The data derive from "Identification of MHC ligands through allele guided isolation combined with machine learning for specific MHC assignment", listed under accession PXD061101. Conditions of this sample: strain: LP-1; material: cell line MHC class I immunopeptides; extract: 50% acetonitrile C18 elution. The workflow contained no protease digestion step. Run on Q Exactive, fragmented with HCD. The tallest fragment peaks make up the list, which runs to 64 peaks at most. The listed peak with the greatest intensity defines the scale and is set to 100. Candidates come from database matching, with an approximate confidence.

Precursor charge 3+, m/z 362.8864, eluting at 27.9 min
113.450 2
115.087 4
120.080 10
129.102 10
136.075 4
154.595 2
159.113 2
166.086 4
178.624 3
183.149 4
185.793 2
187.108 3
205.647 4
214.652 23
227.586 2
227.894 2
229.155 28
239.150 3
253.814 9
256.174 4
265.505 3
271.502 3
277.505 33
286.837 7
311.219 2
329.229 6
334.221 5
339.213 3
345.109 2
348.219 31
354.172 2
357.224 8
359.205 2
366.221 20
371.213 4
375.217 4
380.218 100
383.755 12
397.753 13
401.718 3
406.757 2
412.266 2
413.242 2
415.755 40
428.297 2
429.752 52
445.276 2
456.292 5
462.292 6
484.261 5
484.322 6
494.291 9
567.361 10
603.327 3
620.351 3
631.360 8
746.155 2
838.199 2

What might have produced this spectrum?
#1 VRTVM(+15.99)RVPL (99%)

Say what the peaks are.
380.218: b6²⁺, 429.752: b7²⁺, 229.155: y2, 567.361: y5-CH4SO, 120.080: b2-NH3²⁺, 494.291: y8²⁺, 357.224: b3, 631.360: y5, 484.322: y4, 329.229: a3, 462.292: y8-CH4SO²⁺, 456.292: b4, 256.174: b2, 371.213: b6-H2O²⁺, 603.327: b5, 239.150: b2-NH3, 339.213: b3-H2O, 428.297: a4